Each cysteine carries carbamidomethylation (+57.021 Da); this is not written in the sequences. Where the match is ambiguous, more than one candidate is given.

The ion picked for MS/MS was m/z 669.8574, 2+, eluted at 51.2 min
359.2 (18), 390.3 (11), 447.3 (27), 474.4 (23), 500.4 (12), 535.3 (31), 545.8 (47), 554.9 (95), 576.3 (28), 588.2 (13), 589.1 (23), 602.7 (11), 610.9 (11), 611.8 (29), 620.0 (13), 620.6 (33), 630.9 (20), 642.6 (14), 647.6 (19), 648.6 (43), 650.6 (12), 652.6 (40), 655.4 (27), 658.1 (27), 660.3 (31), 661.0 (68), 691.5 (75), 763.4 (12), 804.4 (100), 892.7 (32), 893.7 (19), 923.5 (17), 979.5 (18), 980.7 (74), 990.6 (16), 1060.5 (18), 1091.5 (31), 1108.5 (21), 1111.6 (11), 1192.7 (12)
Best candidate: not identified

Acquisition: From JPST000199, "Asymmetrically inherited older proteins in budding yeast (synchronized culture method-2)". organism=Saccharomyces cerevisiae. Sample details: run type: fraction series; material: daughter cells; time: one synchronized cell cycle from virgin G1 cells; fraction: 3. The peptides come from proteins digested with trypsin. Analysis was carried out on LTQ Orbitrap. Low-resolution MS/MS; allow 0.5 m/z on fragment masses.